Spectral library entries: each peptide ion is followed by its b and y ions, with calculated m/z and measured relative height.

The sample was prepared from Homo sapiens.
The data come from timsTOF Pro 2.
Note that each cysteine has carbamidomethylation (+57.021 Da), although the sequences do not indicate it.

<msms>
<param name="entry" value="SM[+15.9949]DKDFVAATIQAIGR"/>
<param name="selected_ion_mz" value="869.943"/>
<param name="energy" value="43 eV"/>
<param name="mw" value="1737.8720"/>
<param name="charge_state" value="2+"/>
<masses>1261.690 1146.663 1082.482 999.595 981.435 910.398 900.526 839.360 829.489 758.452 740.292 657.404 593.224 544.320 478.197 350.102</masses>
<heights>483 313 229 432 483 449 779 914 339 999 719 483 533 923 576 406</heights>
<annotation>"y12" "y11" "b10" "y10" "b9" "b8" "y9" "b7" "y8" "y7" "b6" "y6" "b5" "y5" "b4" "b3"</annotation>
</msms>

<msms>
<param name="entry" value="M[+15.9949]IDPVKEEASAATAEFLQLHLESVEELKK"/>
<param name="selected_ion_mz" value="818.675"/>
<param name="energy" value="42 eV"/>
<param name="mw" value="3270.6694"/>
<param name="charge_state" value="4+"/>
<masses>1565.890 1452.806 1324.747 1258.598 1211.663 1187.561 1157.618 1122.099 1116.524 1078.583 1074.604 1043.065 1029.492 1007.546 974.472 961.520 958.455 957.023 921.504 910.443 856.983 832.477 829.412 783.448 780.367 715.845 662.877 646.377 629.803 606.335 594.284 572.275 558.766 515.250 479.731 376.154 275.208 261.127</masses>
<heights>120 386 285 360 291 310 626 354 354 228 278 500 715 626 613 278 480 525 607 164 354 487 322 917 576 417 600 278 512 278 563 373 436 544 999 474 557 449</heights>
<annotation>"y13" "y12" "y11" "b12" "y10" "b11" "y21++" "y20++" "b10" "y19++" "y9" "y18++" "b9" "y17++" "b18++" "y8" "b8" "y16++" "y15++" "b17++" "y14++" "y7" "b7" "y13++" "b15++" "b14++" "y11++" "y5" "b12++" "y10++" "b11++" "b5" "b10++" "b9++" "b8++" "b3" "y2" "b2"</annotation>
</msms>

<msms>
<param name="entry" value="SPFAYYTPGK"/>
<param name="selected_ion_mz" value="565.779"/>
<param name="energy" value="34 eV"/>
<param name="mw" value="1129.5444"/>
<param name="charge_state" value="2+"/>
<masses>1043.520 946.467 799.398 729.324 728.361 566.261 565.298 403.198 402.235 332.160 301.187</masses>
<heights>263 252 999 291 274 680 489 456 340 445 494</heights>
<annotation>"y9" "y8" "y7" "b6" "y6" "b5" "y5" "b4" "y4" "b3" "y3"</annotation>
</msms>

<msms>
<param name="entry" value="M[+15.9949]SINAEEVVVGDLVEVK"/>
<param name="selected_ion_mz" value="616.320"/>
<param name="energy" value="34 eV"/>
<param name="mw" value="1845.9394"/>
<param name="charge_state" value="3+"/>
<masses>1056.630 989.461 957.562 890.392 858.493 791.324 759.425 702.403 662.281 587.376 533.239 462.202 375.224 348.159</masses>
<heights>303 443 398 873 158 500 999 348 354 291 329 266 285 588</heights>
<annotation>"y10" "b9" "y9" "b8" "y8" "b7" "y7" "y6" "b6" "y5" "b5" "b4" "y3" "b3"</annotation>
</msms>